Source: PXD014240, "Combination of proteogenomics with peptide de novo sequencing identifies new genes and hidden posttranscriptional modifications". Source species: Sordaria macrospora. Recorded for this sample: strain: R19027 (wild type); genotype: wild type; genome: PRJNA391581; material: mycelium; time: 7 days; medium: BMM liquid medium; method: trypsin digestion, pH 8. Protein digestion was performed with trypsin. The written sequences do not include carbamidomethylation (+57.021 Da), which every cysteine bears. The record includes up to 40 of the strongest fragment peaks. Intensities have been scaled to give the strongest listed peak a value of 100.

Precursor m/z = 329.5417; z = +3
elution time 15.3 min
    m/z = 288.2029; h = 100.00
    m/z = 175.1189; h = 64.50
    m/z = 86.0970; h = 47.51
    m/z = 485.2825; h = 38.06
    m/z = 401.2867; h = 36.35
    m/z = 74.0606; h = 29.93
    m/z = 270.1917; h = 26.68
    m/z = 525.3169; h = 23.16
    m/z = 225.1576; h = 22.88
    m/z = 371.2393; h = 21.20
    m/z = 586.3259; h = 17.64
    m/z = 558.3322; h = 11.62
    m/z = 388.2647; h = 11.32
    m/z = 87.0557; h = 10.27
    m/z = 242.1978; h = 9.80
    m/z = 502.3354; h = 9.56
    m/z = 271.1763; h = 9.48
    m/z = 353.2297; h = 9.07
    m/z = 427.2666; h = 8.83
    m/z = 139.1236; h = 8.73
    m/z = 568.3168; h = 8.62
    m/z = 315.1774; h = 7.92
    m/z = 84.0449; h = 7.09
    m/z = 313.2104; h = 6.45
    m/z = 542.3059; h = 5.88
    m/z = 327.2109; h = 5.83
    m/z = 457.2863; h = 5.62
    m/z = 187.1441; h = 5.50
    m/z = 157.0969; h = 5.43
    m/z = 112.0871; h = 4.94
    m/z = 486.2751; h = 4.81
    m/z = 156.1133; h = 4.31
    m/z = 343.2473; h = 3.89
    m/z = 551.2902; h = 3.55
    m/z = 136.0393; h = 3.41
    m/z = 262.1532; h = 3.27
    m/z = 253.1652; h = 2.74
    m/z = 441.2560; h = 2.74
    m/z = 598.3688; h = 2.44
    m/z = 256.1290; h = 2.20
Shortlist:
* RITNTLLR [very high, 99%]
Modified residues: none
Molecular formula: C42H79N15O12
Monoisotopic mass: 985.6033 Da
Intensity explained: 77%
Species: Sordaria macrospora
Ions assigned:
* 74.0606 = imm T
* 86.0970 = imm L/I
* 87.0557 = imm N
* 112.0871 = imm R-NH3
* 175.1189 = y1
* 242.1978 = a2
* 253.1652 = b2-NH3
* 270.1917 = b2
* 271.1763 = y2-NH3
* 288.2029 = y2
* 343.2473 = a3
* 353.2297 = b3-H2O
* 371.2393 = b3
* 401.2867 = y3
* 457.2863 = a4
* 485.2825 = b4
* 502.3354 = y4
* 558.3322 = a5
* 568.3168 = b5-H2O
* 586.3259 = b5
* 598.3688 = y5-H2O